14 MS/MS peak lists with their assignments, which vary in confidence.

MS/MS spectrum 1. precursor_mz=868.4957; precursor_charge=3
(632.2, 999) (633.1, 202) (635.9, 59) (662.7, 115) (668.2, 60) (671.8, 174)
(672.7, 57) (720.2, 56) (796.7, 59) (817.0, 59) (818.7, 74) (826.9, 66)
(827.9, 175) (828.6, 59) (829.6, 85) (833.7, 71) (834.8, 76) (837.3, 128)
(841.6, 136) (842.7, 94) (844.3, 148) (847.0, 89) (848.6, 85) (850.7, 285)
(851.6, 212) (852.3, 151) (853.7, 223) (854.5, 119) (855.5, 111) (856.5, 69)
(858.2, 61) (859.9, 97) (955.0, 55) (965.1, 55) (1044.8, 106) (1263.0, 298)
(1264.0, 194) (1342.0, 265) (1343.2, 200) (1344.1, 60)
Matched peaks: none made
Best candidate: no peptide assigned
Neutral mass: 2602.465 Da

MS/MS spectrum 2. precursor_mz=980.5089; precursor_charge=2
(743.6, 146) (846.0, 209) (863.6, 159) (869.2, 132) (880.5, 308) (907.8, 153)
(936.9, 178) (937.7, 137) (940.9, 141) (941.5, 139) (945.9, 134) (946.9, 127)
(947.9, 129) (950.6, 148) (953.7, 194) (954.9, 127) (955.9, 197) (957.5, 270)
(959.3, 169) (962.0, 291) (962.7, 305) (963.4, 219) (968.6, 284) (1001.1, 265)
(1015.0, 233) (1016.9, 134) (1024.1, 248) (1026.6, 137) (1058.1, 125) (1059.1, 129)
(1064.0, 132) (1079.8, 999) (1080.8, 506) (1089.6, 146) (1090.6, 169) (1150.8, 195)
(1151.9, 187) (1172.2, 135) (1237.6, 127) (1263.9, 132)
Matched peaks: [(880.5, "b8"), (1079.8, "y9"), (1080.8, "y9 13C"), (1090.6, "b10"), (1150.8, "y10"), (1237.6, "b11"), (1263.9, "y11")]
Best candidate: FASQDFLAPLM(ox)PFFLAK via the M+1 peak
Est. probability: 0.45
Not ruled out: none close
Neutral mass: 1959.003 Da (M+1 peak)

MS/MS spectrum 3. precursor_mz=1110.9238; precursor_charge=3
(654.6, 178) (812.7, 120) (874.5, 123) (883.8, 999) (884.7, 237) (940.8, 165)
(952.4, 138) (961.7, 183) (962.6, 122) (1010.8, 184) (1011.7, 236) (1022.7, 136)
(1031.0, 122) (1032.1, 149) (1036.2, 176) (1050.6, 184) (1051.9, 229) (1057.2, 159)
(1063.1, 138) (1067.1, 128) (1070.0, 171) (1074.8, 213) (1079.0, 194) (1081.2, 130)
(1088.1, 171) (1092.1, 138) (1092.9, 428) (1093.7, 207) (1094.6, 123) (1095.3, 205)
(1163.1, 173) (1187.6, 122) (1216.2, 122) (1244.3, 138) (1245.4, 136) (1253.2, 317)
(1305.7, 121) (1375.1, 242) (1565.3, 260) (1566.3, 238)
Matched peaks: none made
Best candidate: no confident match
Neutral mass: 3329.750 Da

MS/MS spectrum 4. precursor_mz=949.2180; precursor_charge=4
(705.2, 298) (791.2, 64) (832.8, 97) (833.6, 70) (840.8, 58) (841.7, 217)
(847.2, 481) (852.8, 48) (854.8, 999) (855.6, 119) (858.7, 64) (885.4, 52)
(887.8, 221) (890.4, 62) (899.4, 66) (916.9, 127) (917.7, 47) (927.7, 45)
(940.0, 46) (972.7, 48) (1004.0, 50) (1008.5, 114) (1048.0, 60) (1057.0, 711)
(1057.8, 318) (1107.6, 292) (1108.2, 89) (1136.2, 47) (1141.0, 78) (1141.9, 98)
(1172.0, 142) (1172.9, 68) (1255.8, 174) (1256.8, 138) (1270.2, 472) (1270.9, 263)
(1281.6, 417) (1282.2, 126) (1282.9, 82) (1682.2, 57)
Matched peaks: [(791.2, "b15^2"), (832.8, "b16-18^2"), (840.8, "b8"), (841.7, "b16^2"), (847.2, "y23^3"), (885.4, "b25^3"), (1008.5, "y18^2"), (1057.0, "y19^2"), (1107.6, "y20^2"), (1141.0, "b32^3"), (1141.9, "y10"), (1172.0, "y21^2"), (1255.8, "b12"), (1256.8, "b12 13C"), (1270.2, "y23^2"), (1682.2, "b16")]
Best candidate: LKEPADGEASQEPVETPPVDEPAHEPAEVLEQN(deam)LK
Est. probability: 0.55
Not ruled out: LKEPADGEASQEPVETPPVDEPAHEPAEVLEQ(deam)NLK (0.25)
Positional isomers that this scan does not fully resolve.
Neutral mass: 3792.843 Da

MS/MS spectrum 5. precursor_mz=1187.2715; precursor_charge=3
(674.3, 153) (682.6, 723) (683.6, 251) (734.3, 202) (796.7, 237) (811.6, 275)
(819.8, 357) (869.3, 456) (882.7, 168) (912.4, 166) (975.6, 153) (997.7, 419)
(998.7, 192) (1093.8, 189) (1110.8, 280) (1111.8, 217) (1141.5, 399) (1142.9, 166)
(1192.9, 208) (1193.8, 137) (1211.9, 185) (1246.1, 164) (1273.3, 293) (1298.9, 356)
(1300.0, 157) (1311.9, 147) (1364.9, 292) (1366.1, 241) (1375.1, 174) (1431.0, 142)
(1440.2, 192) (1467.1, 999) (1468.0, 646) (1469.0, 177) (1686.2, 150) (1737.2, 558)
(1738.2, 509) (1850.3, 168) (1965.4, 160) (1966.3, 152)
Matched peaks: [(682.6, "y6"), (683.6, "y6 13C"), (734.3, "y14^2"), (796.7, "b7"), (811.6, "y7"), (819.8, "b16^2"), (869.3, "b17^2"), (882.7, "y8"), (912.4, "y17^2"), (997.7, "y9"), (998.7, "y9 13C"), (1093.8, "b10"), (1110.8, "y10"), (1111.8, "y10 13C"), (1192.9, "b11"), (1211.9, "y11"), (1298.9, "y12"), (1300.0, "y12 13C"), (1364.9, "b13"), (1366.1, "b13 13C"), (1375.1, "b27^2"), (1467.1, "y14"), (1468.0, "y14 13C"), (1737.2, "b17"), (1738.2, "b17 13C"), (1850.3, "b18")]
Best candidate: EPLVVEEPAEVTASDAVLDQPASTLDAEPVELPK via the M+1 peak
Est. probability: 0.85
Not ruled out: none close
Mods: none | Explained intensity: 77% | Cleavages seen: 15 of 33 | Neutral mass: 3558.793 Da (M+1 peak)

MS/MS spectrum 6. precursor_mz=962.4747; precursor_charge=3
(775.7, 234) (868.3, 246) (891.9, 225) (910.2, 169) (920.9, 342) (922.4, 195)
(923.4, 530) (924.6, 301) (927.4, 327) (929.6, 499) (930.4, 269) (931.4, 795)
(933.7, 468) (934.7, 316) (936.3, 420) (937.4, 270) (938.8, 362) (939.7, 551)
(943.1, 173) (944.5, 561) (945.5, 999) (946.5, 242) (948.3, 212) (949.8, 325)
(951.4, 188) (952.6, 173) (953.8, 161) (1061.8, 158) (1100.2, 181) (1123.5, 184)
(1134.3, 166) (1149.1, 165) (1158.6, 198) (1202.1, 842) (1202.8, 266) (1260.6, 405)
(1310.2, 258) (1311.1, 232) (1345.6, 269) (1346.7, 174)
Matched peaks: [(775.7, "y15^2"), (929.6, "y28^3"), (1123.5, "y22^2"), (1158.6, "y23^2"), (1202.1, "y24^2"), (1345.6, "y27^2")]
Best candidate: VPATNSAPSEVAVLPQ(deam)KEEGDSTAQSSGK
Est. probability: 0.30
Not ruled out: VPATNSAPSEVAVLPQKEEGDSTAQ(deam)SSGK (0.25)
Positional isomers that this scan does not fully resolve.
Neutral mass: 2884.402 Da

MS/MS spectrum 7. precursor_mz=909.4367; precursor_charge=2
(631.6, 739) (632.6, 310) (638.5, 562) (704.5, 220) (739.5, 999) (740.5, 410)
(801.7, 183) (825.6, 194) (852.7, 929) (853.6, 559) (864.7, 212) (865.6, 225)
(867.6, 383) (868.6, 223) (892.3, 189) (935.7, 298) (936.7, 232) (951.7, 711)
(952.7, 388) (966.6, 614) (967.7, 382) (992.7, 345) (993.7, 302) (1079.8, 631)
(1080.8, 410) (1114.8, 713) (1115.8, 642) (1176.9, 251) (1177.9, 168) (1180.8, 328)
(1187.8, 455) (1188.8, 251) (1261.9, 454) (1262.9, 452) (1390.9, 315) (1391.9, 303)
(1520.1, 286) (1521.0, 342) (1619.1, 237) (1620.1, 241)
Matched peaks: [(631.6, "y10^2"), (638.5, "y5"), (704.5, "b6"), (739.5, "y6"), (740.5, "y6 13C"), (852.7, "y7"), (853.6, "y7 13C"), (867.6, "b7"), (868.6, "b7 13C"), (951.7, "y8"), (952.7, "y8 13C"), (966.6, "b8"), (967.7, "b8 13C"), (1079.8, "b9"), (1080.8, "b9 13C"), (1114.8, "y9"), (1180.8, "b10"), (1261.9, "y10"), (1262.9, "y10 13C"), (1390.9, "y11"), (1391.9, "y11 13C"), (1520.1, "y12"), (1619.1, "y13"), (1620.1, "y13 13C")]
Best candidate: AQVEEFYVITW(diox)ESGK
Est. probability: 0.85
Not ruled out: none close
Mods: dioxidation on W11 | Explained intensity: 71% | Cleavages seen: 9 of 14 | Neutral mass: 1816.859 Da

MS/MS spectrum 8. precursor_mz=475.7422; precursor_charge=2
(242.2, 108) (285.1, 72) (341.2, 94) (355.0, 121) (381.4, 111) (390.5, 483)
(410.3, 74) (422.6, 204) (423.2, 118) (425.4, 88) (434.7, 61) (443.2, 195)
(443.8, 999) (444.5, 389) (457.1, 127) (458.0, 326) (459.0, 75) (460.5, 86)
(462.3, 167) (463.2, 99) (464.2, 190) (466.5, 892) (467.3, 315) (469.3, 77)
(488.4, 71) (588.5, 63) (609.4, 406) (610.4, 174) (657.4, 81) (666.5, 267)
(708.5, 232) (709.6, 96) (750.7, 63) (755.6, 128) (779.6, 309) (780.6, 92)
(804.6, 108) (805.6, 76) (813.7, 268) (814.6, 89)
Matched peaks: [(242.2, "b3"), (341.2, "b4"), (355.0, "y6^2"), (390.5, "y7^2"), (462.3, "y4"), (466.5, "p-18^2"), (488.4, "b5"), (609.4, "y5"), (610.4, "y5 13C"), (708.5, "y6"), (709.6, "y6 13C"), (779.6, "y7"), (780.6, "y7 13C")]
Best candidate: GLAVM(ox)TEGR via the M+1 peak
Est. probability: 0.85
Not ruled out: none close
Mods: oxidation on M5 | Explained intensity: 41% | Cleavages seen: 4 of 8 | Neutral mass: 949.470 Da (M+1 peak)

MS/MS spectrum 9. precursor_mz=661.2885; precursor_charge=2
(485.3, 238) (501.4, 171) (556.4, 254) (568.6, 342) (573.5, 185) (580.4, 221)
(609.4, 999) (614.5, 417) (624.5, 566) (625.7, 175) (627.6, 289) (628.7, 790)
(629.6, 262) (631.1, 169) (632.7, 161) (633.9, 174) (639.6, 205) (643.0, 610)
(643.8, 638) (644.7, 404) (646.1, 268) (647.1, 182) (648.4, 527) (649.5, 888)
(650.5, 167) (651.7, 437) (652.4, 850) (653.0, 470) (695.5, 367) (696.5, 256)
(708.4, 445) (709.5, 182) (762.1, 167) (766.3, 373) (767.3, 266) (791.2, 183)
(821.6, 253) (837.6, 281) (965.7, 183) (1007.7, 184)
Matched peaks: [(501.4, "b5"), (568.6, "y10^2"), (580.4, "y5"), (614.5, "b6"), (652.4, "p-18^2"), (708.4, "y6"), (709.5, "y6 13C"), (821.6, "y7"), (1007.7, "y9")]
Best candidate: DAQDAIQNM(ox)N(deam)GK
Est. probability: 0.35
Not ruled out: DAQDAIQN(deam)M(ox)NGK (0.10)
Positional isomers that this scan does not fully resolve.
Neutral mass: 1320.562 Da

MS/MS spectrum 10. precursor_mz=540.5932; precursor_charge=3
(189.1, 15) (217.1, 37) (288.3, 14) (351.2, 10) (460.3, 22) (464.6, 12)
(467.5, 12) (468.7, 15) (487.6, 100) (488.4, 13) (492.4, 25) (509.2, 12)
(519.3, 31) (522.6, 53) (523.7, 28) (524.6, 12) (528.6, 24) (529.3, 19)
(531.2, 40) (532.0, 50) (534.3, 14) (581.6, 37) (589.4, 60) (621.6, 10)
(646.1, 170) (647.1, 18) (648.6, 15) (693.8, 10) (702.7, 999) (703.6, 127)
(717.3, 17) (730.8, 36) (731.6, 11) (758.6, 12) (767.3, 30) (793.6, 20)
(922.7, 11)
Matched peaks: [(217.1, "b2"), (492.4, "y4"), (581.6, "y10^2"), (589.4, "y5"), (646.1, "y11^2"), (702.7, "y12^2"), (767.3, "y13^2")]
Best candidate: SELEN(deam)LTDKPSEEK
Est. probability: 0.95
Not ruled out: none close
Mods: deamidation on N5 | Explained intensity: 63% | Cleavages seen: 6 of 13 | Neutral mass: 1618.758 Da

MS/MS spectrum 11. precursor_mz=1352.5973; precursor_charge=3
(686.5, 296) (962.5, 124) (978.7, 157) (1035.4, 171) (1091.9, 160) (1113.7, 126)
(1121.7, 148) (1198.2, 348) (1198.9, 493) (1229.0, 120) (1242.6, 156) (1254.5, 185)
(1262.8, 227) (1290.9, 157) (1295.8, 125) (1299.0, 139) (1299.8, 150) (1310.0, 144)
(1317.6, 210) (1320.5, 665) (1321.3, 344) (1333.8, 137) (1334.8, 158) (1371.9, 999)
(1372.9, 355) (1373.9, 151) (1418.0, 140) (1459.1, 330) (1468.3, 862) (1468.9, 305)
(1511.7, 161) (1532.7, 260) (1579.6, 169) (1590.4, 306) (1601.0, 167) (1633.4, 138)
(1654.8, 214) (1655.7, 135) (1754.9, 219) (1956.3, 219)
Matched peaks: [(1121.7, "b10"), (1198.9, "y23^2"), (1229.0, "b24^2"), (1254.5, "y24-18^2"), (1299.8, "b12-18"), (1310.0, "y37^3"), (1317.6, "b12"), (1320.5, "y25^2"), (1333.8, "b26-18^2"), (1468.3, "y28^2"), (1532.7, "y29^2"), (1590.4, "y30^2"), (1601.0, "y14"), (1654.8, "y31^2"), (1754.9, "y33^2")]
Best candidate: EPSSM(ox)AEEDEPVVDEPASALGEAVEVPEQ(deam)HAEDETTSK
Est. probability: 0.55
Not ruled out: none close
Neutral mass: 4054.770 Da

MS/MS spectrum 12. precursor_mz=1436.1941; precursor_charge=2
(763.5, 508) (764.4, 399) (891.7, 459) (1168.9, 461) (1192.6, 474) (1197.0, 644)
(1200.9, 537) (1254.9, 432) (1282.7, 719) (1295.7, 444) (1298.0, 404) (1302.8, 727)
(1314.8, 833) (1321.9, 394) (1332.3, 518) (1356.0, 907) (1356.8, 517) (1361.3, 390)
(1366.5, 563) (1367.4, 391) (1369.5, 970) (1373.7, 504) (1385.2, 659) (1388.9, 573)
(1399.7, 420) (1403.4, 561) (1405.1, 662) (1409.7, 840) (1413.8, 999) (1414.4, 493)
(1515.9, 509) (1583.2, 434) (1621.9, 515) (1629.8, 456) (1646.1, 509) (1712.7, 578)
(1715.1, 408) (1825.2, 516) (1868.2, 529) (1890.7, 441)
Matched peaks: [(763.5, "y7"), (891.7, "y8"), (1254.9, "y11"), (1356.0, "y12"), (1356.8, "y12 13C"), (1515.9, "b14"), (1583.2, "y14")]
Best candidate: VVGDSQNTM(ox)VLQQVTSYLQGDVESEK via the M+1 peak
Est. probability: 0.50
Not ruled out: none close
Neutral mass: 2870.374 Da (M+1 peak)

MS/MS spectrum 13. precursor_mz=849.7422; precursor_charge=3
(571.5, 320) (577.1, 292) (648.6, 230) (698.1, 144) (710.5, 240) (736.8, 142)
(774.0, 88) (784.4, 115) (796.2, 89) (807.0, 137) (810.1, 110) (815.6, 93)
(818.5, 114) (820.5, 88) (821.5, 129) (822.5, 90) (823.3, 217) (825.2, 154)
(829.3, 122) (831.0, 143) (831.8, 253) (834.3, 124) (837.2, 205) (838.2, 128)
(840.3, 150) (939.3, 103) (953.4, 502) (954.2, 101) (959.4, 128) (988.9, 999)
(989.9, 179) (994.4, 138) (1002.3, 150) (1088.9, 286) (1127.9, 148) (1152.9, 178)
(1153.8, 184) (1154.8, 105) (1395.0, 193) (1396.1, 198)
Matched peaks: [(571.5, "y5"), (577.1, "y12^2"), (648.6, "b11^2"), (698.1, "b12^2"), (710.5, "y15^2"), (953.4, "b18^2"), (988.9, "b19^2"), (1152.9, "y12"), (1395.0, "b12"), (1396.1, "b12 13C")]
Best candidate: M(ox)NEDEHELLPAVPEGAGVAPPTEK via the M+1 peak
Est. probability: 0.40
Not ruled out: none close
Neutral mass: 2546.205 Da (M+1 peak)

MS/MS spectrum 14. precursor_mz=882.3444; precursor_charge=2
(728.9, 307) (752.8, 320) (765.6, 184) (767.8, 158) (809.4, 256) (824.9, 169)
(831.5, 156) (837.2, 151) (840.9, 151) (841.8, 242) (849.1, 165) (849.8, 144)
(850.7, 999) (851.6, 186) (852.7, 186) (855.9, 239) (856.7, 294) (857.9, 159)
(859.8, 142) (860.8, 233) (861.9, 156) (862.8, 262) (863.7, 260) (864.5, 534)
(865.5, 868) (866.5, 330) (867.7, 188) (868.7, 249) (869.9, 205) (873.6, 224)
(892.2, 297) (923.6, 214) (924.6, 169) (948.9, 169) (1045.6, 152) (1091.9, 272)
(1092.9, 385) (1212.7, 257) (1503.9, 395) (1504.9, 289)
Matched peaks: none made
Best candidate: unassigned
Neutral mass: 1762.674 Da

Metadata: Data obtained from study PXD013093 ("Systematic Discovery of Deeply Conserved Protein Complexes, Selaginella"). The sample is from Selaginella moellendorffii. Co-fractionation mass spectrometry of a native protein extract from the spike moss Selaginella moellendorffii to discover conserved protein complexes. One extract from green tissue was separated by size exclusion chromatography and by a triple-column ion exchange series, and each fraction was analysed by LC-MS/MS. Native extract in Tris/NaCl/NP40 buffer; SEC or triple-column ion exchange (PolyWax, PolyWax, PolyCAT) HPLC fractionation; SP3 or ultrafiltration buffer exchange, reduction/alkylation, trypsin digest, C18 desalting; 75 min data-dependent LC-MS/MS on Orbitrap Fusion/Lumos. Peptides were generated by digestion with trypsin. Instrument | Orbitrap Fusion Lumos. Low-resolution MS/MS; allow 0.5 m/z on fragment masses.